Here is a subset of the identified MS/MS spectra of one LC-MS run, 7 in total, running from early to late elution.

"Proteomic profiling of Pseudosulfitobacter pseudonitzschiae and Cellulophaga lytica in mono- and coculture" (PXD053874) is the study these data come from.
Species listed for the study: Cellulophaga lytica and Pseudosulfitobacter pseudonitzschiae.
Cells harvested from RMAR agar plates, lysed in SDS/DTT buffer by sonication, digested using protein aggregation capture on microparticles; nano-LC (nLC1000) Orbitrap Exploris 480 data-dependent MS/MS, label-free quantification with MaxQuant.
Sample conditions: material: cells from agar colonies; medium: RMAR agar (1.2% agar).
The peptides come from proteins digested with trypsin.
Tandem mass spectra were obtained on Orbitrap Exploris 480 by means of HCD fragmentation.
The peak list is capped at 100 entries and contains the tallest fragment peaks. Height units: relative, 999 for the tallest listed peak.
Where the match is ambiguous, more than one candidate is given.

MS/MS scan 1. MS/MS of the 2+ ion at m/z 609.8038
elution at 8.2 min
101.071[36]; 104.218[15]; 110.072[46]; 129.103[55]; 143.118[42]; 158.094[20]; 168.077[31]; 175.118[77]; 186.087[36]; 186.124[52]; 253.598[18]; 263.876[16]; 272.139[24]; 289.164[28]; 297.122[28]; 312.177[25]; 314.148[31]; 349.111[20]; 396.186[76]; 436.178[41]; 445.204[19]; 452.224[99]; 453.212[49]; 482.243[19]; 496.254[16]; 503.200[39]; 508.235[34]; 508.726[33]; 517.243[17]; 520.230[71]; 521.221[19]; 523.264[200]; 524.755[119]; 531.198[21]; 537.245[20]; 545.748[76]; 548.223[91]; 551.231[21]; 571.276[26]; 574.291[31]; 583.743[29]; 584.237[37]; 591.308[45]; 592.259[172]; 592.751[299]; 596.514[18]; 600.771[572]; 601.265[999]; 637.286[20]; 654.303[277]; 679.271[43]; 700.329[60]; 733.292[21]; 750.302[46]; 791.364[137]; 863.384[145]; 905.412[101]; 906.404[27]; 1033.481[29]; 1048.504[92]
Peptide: AVGKYEQMHR (very likely)
Mods: none; Bonds covered: 7 of 9
Interpreted peaks:
y1: 175.118
y2: 312.177
y4: 571.276
y5: 700.329
y6: 863.384
y8: 1048.504
y8++: 524.755
y9++: 574.291
y1-NH3: 158.094
a2: 143.118
Q immonium: 101.071
H immonium: 110.072
Probable co-eluting peptide: QGQNHMAYNR, charge 2, m/z 609.78; its peaks: b2 186.087, y2 289.164, b3 314.148, y3 452.224, y4 523.264, y5 654.303, y6 791.364, y7 905.412

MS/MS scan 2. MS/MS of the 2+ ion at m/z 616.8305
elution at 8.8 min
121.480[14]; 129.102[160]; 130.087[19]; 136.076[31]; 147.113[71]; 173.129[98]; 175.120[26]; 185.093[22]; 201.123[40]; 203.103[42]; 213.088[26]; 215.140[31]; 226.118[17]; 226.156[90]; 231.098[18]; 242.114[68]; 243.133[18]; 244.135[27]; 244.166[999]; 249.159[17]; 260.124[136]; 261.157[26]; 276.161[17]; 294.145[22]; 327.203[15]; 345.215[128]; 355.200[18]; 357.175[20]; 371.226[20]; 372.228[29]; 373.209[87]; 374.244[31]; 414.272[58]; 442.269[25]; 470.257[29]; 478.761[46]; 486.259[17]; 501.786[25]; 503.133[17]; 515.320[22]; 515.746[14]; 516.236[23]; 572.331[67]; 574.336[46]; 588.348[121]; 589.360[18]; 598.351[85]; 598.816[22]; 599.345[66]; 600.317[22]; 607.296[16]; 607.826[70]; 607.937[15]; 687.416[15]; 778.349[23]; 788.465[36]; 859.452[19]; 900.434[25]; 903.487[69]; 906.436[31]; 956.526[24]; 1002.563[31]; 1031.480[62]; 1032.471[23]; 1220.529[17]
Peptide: ETVDTLGNQKK (very likely)
Mods: none; Bonds covered: 6 of 10
Interpreted peaks:
y1: 147.113
y5: 574.336
y6: 687.416
y7: 788.465
y8: 903.487
y9: 1002.563
y9++: 501.786
b2: 231.098
y1-H2O: 129.102
y1-NH3: 130.087
b2-H2O: 213.088
a2: 203.103
prec-H2O++: 607.826

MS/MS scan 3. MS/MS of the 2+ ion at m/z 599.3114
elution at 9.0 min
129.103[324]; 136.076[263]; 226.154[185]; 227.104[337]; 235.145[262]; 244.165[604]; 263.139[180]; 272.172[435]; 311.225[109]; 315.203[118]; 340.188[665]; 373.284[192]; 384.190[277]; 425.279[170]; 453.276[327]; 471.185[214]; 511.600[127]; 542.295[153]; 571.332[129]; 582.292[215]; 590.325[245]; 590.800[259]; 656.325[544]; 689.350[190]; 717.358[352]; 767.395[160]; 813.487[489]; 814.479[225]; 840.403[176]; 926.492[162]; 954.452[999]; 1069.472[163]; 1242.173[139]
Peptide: RWNQAPSNPK (very likely)
Mods: none; Bonds covered: 3 of 9
Interpreted peaks:
y2: 244.165
y5: 542.295
b5: 656.325
b7: 840.403
b8: 954.452
y1-H2O: 129.103
y2-H2O: 226.154
y5-NH3++: 263.139
prec-NH3++: 590.800
QAPS internal: 384.190

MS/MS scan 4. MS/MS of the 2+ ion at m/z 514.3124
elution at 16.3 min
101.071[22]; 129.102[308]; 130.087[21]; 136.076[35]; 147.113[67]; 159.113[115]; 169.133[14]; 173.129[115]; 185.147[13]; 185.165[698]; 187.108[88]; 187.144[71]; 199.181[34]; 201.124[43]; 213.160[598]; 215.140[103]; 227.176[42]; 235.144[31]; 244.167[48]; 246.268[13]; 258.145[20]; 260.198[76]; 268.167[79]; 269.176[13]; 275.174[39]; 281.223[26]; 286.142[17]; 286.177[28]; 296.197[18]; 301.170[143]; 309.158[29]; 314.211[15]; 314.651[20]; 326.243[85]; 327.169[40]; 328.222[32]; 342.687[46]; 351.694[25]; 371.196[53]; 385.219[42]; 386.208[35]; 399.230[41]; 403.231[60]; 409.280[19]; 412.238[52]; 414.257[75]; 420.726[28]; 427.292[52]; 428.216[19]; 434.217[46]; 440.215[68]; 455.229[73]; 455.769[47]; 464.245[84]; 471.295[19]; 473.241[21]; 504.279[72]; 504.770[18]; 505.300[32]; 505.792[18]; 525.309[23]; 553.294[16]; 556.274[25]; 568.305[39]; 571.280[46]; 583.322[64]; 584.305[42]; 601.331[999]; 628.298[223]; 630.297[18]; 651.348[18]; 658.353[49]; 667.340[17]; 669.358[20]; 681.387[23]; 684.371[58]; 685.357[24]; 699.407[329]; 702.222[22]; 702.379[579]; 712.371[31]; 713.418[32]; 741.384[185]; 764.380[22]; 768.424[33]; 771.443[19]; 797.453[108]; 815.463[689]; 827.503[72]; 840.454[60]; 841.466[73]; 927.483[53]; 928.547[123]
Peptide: VLLTPTQQK (near certain)
Mods: none; Bonds covered: 8 of 8
Interpreted peaks:
y1: 147.113
y2: 275.174
y3: 403.231
y4: 504.279
y5: 601.331
y5++: 301.170
y6: 702.379
y6++: 351.694
y7: 815.463
y8: 928.547
b2: 213.160
b3: 326.243
b4: 427.292
y1-H2O: 129.102
y1-NH3: 130.087
y2-NH3: 258.145
y3-H2O: 385.219
y3-NH3: 386.208
y5-H2O: 583.322
y5-NH3: 584.305
y6-H2O: 684.371
y6-NH3: 685.357
y6-H2O++: 342.687
y7-H2O: 797.453
y7-H2O++: 399.230
y8-H2O++: 455.769
b4-H2O: 409.280
a2: 185.165
LT-CO internal: 187.144
LL-CO internal: 199.181
LT internal: 215.140
LL internal: 227.176
PTQ-H2O internal: 309.158
PTQ internal: 327.169
LLT internal: 328.222
TPTQ internal: 428.216
PTQQ internal: 455.229
Q immonium: 101.071
Probable co-eluting peptide: VSVLGHMQR, charge 2, m/z 513.78; its peaks: b2 187.108, b3 286.177, y3 434.217, y4 571.280, y5 628.298, y6 741.384, y7 840.454, y8 927.483

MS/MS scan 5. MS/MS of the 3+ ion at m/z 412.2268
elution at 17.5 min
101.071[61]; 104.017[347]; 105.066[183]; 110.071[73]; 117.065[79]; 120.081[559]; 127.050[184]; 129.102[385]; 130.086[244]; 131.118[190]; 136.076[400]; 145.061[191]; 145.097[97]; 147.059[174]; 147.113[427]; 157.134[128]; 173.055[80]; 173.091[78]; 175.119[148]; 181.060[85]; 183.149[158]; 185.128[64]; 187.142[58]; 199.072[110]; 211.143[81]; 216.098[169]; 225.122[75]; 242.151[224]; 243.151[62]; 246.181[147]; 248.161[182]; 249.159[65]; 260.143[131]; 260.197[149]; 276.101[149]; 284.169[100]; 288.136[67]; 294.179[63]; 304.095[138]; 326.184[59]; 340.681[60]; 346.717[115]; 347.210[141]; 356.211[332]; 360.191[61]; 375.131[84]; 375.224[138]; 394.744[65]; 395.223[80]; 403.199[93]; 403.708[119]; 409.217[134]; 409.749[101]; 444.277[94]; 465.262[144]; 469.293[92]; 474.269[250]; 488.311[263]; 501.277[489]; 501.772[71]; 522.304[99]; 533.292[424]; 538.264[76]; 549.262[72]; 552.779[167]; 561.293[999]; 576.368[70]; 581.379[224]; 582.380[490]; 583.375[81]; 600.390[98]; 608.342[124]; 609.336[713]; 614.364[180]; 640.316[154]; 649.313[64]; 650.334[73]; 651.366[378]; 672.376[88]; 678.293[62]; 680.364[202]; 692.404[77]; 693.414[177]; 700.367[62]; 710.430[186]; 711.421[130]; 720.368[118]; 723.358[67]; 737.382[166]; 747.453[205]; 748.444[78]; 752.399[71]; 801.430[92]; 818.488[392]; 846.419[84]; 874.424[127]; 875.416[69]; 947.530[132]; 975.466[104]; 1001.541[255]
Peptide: IC[+71.0371]EAFRPVTK (very likely)
Interpreted peaks:
y1: 147.113
y2: 248.161
y4: 444.277
y6: 747.453
y7: 818.488
y7++: 409.749
y8: 947.530
y8++: 474.269
y9++: 561.293
b2: 288.136
y1-H2O: 129.102
y1-NH3: 130.086
y8-H2O++: 465.262
y9-NH3++: 552.779
a2: 260.143
C[+71.0371]EA internal: 375.131
F immonium: 120.081

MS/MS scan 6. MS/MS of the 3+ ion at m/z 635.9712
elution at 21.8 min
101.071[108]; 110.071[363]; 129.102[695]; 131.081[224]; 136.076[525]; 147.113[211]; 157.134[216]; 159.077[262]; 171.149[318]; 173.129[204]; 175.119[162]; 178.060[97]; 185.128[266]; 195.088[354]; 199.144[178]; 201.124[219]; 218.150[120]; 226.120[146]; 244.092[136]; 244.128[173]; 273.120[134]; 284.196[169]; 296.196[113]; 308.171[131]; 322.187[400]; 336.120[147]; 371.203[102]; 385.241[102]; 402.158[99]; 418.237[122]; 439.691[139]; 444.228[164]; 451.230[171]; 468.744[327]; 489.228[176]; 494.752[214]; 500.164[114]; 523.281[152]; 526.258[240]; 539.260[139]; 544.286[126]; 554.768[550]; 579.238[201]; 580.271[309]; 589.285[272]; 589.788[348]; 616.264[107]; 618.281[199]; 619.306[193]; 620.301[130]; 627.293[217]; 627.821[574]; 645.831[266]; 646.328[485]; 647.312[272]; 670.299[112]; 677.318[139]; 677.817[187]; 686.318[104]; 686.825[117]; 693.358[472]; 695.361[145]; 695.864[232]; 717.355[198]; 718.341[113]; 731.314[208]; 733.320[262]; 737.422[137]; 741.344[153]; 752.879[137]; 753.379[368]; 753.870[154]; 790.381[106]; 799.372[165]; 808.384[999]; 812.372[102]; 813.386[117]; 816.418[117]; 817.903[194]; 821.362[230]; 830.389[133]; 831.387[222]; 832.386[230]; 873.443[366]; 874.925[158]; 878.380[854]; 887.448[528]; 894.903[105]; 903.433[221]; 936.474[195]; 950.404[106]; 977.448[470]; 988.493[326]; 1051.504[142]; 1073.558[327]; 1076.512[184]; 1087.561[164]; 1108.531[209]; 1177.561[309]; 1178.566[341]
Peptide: TGNEDVITVVGC[+71.0371]GGDRDK (very likely)
Interpreted peaks:
y1: 147.113
y3: 418.237
y6: 647.312
y7: 821.362
y8: 878.380
y8++: 439.691
y9: 977.448
y9++: 489.228
y10: 1076.512
y11: 1177.561
y11++: 589.285
y12++: 645.831
y13++: 695.361
y14++: 752.879
b2: 159.077
b3: 273.120
b4: 402.158
b6: 616.264
b8: 830.389
y1-H2O: 129.102
y2-H2O: 244.128
y15-H2O++: 808.384
b5-NH3: 500.164
b8-H2O: 812.372
a2: 131.081
y11++ isotope: 589.788
y13++ isotope: 695.864
y11 isotope: 1178.566
Probable co-eluting peptide: YGDKDLEEFR, charge 2, m/z 636.30; its peaks: y1 175.119, y2 322.187, b3 336.120, y3 451.230, b5 579.238, y4 580.271, y5 693.358, y7 936.474, y8 1051.504, y9 1108.531

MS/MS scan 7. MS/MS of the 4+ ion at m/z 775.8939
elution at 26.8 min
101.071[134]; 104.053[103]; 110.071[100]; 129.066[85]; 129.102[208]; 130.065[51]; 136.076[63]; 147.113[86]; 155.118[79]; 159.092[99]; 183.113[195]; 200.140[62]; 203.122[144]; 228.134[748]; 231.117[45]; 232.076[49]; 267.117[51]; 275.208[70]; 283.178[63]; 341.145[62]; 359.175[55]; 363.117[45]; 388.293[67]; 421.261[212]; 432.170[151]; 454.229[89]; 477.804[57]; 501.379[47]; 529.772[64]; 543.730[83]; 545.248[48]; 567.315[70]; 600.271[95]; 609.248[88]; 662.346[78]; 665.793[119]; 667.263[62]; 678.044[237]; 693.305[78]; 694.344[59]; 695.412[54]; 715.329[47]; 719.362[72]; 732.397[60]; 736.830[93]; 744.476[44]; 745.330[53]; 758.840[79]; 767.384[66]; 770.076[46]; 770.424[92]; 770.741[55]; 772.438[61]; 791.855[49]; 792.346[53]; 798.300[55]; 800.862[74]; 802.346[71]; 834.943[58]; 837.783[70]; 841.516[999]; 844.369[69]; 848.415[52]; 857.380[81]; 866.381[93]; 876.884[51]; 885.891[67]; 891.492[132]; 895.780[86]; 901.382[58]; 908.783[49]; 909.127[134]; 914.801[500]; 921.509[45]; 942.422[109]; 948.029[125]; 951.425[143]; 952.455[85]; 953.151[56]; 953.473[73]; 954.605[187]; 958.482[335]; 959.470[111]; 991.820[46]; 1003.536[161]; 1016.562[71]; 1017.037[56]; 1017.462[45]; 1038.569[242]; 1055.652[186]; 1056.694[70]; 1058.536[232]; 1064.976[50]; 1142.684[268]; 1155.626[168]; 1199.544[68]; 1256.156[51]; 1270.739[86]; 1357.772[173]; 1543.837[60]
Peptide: GAVMGC[+71.0371]SNPHPHGQIWSQSTLPNEILKK (very likely)
Interpreted peaks:
y1: 147.113
y2: 275.208
y3: 388.293
y4: 501.379
y6: 744.476
y7: 841.516
y7++: 421.261
y8: 954.605
y8++: 477.804
y9: 1055.652
y10: 1142.684
y11: 1270.739
y12: 1357.772
y13: 1543.837
y13++: 772.438
y16++: 921.509
y18++: 1038.569
y20++: 1155.626
y20+++: 770.741
y22++: 1256.156
y22+++: 837.783
y23+++: 895.780
y24+++: 914.801
y25+++: 958.482
b2: 129.066
b3: 228.134
b4: 359.175
y1-H2O: 129.102
b20-H2O++: 1064.976
a2: 101.071
a3: 200.140
VM-CO internal: 203.122
VM internal: 231.117
GC[+71.0371] internal: 232.076
PNE internal: 341.145
MGC[+71.0371] internal: 363.117
LPNE internal: 454.229
PNEIL internal: 567.315
PNEILK internal: 695.412
PHGQIW internal: 719.362
M immonium: 104.053
H immonium: 110.071
W immonium: 159.092